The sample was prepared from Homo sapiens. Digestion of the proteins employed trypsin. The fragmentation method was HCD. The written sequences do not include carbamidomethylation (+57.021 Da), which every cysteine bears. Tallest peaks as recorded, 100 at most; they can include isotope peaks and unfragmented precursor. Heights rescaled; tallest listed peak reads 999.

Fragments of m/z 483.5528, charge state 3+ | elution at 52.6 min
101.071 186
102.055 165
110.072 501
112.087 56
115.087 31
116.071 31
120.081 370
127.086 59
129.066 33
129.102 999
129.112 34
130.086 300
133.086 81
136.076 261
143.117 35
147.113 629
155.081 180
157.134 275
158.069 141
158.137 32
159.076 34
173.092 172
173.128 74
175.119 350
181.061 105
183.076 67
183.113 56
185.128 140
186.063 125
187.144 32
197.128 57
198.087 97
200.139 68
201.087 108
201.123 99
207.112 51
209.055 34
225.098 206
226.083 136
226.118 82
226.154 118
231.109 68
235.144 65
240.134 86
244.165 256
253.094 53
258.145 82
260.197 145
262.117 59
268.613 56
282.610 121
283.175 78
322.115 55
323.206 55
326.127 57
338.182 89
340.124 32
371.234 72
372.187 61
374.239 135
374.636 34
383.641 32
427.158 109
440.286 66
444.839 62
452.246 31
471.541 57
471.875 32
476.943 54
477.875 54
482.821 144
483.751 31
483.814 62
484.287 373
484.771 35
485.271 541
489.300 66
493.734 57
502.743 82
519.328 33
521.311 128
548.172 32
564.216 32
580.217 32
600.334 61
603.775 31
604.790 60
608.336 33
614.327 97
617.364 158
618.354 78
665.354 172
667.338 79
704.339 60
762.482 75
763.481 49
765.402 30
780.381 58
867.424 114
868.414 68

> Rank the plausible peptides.
QNSDHSN[+0.9840]GSFNLK
Chance of being right: 99%
Next best: none close

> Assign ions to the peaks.
147.11 y1; 260.20 y2; 374.24 y3; 521.31 y4; 608.34 y5; 665.35 y6; 780.38 y7; 867.42 y8; 502.74 y9²⁺; 603.78 y11²⁺; 129.10 y1-H2O; 130.09 y1-NH3; 493.73 y9-H2O²⁺; 225.10 b2-H2O; 226.08 b2-NH3; 427.16 b4-H2O; 564.22 b5-H2O; 282.61 b5-H2O²⁺; 326.13 b6-H2O²⁺; 383.64 b7-H2O²⁺; 101.07 a1; 477.88 precursor-NH3³⁺; 322.12 int. SDH-H2O; 340.12 int. SDH; 110.07 imm(H); 120.08 imm(F)

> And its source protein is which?
Transcription initiation factor IIE subunit beta (GTF2E2, P29084), residues 53 to 65.